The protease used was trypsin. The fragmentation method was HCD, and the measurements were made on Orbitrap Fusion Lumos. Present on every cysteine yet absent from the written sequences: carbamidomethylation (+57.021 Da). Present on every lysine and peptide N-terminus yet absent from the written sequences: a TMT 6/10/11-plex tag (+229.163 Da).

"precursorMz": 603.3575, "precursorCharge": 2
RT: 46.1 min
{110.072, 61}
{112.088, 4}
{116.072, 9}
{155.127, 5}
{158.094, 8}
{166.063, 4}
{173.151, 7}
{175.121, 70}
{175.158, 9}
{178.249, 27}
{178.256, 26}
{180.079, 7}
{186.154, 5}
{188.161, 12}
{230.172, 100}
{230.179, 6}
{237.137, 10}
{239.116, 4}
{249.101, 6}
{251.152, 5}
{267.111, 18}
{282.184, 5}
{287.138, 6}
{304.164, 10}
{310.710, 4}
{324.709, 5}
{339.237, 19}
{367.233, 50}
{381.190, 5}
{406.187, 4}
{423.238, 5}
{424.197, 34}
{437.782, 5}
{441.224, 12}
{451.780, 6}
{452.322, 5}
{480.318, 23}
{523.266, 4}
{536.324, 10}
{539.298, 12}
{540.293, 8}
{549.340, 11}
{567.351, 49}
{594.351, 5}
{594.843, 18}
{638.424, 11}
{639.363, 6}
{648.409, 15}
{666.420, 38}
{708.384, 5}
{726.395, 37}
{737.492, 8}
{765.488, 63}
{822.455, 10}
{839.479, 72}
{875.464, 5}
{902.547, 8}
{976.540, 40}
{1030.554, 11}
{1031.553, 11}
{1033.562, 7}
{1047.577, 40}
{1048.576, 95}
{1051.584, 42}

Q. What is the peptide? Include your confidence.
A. HLSVVHER (very high)

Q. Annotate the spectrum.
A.
230.172	whole tag
839.479	y7
175.121	y1
765.488	b5
110.072	immonium H
367.233	b1
567.351	b3
666.420	b4
726.395	y6
424.197	y3-NH3
480.318	b2
339.237	a1
267.111	HE internal
594.843	precursor-NH3++
648.409	b4-H2O
441.224	y3
549.340	b3-H2O
638.424	a4
237.137	VH internal
304.164	y2
822.455	y7-NH3
737.492	a5
540.293	y4
902.547	b6
158.094	y1-NH3
639.363	y5
249.101	HE-H2O internal
287.138	y2-NH3
451.780	b6++
594.351	precursor-H2O++
324.709	b4-H2O++
452.322	a2
708.384	y6-H2O
423.238	SVVH internal
112.088	immonium R-NH3
523.266	y4-NH3
239.116	HE-CO internal

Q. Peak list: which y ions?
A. y1, y2, y3, y4, y5, y6 and y7.

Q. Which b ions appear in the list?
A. b1, b2, b3, b4, b5 and b6.

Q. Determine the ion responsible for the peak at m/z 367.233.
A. Ion b1 is the peak at m/z 367.233: the first residue (H), charge 1+.

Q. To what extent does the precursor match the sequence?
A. The calculated value is m/z 603.3512, and the resulting error is +10.4 ppm.